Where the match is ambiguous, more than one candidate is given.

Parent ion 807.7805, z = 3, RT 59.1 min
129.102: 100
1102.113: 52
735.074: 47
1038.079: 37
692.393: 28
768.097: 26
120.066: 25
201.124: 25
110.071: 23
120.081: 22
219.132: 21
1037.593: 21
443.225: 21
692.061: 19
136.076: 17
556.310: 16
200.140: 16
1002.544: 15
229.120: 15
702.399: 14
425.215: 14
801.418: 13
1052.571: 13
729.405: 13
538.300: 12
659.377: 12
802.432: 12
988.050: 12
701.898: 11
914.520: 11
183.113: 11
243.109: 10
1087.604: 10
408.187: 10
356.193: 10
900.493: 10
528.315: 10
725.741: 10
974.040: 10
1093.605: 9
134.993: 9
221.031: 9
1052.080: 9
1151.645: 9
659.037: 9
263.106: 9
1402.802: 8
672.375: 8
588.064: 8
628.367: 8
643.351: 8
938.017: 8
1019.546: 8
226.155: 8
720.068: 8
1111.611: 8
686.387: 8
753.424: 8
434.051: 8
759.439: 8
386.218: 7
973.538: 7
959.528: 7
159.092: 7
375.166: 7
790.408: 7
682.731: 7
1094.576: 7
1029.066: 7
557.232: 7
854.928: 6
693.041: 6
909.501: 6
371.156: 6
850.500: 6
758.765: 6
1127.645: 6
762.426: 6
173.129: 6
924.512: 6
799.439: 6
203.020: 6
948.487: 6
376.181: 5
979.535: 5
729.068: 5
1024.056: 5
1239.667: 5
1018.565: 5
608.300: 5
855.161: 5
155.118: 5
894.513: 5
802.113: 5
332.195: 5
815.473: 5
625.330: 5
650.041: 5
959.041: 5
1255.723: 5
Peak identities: 120.07 -> y1 +T | 219.13 -> y2 +V | 1019.55 -> y9 | 1018.57 -> y18 2+ | 1111.61 -> y19 2+ +W | 200.14 -> b2 +KA | 386.22 -> b3 +W | 643.35 -> b6 +SVA | 1127.65 -> b10 | 1255.72 -> b11 +K | 628.37 -> b11 2+ | 1402.80 -> b12 +F | 701.90 -> b12 2+ | 914.52 -> b16 2+ | 988.05 -> b17 2+ +F | 1037.59 -> b18 2+ +V | 1102.11 -> b19 2+ +E | 1151.65 -> b20 2+ +V | 201.12 -> y2-H2O | 183.11 -> b2-NH3 | 979.54 -> b17-NH3 2+ | 1029.07 -> b18-NH3 2+ | 1093.61 -> b19-NH3 2+ | 802.11 -> prec-NH3 3+ | 672.38 -> PKAEFV internal | 120.08 -> immonium F | 159.09 -> immonium W | 702.40 -> b12 2+ isotope
Best hit: KAWSVARLSQKFPKAEFVEVT
Certainty: 0.99
Mods: none | Theoretical neutral mass: 2420.3216 Da | Intensity explained: 30% | Bonds covered: 11 of 20 | From protein: Albumin (ALB, P02769) | Protein positions: 235-255 | Residues whose order the peaks leave open: K1-A2, S4-A6, R7-Q10, P13-E16

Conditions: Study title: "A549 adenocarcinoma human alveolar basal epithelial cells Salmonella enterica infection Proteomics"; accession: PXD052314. Species listed for the study: Escherichia coli and Homo sapiens. Recorded for this sample: strain: A549; material: cells. Which protease was used? None; the peptides were measured undigested. Measured on Orbitrap Exploris 480 (HCD).